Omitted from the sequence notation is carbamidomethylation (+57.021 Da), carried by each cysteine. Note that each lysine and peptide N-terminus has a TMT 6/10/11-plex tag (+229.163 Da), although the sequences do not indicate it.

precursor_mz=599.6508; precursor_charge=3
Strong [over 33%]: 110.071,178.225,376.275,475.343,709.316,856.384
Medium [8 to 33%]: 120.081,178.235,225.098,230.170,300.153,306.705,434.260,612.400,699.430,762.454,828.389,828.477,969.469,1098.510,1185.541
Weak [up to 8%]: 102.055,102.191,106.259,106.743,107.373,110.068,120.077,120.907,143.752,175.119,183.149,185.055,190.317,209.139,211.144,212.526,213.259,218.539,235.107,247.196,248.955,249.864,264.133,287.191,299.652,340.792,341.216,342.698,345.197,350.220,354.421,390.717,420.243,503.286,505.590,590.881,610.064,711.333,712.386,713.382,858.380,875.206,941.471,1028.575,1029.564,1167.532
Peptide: GFCDFLESHVK - 0.99
Monoisotopic mass: 1795.9333 Da
Intensity explained: 73%
Bonds covered: 9 of 10
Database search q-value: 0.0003
Neutral mass: 1795.931 Da
Order not fixed by the main ion series: C3-D4
Fragment matches:
- 376.28: y1
- 475.34: y2
- 612.40: y3
- 306.71: y3²⁺
- 699.43: y4
- 350.22: y4²⁺
- 828.48: y5
- 287.19: b1
- 434.26: b2
- 709.32: b4
- 856.38: b5
- 969.47: b6
- 1098.51: b7
- 1185.54: b8
- 711.33: b10²⁺
- 341.22: y4-H2O²⁺
- 1167.53: b8-H2O
- 828.39: a5
- 941.47: a6
- 225.10: int. SH
- 102.06: E immonium
- 110.07: H immonium
- 120.08: F immonium
- 230.17: tag ion

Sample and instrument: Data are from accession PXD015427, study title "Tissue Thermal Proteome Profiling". Sampled organism(s): Rattus norvegicus. The protease used was trypsin. Spectra from Q Exactive, fragmentation method HCD.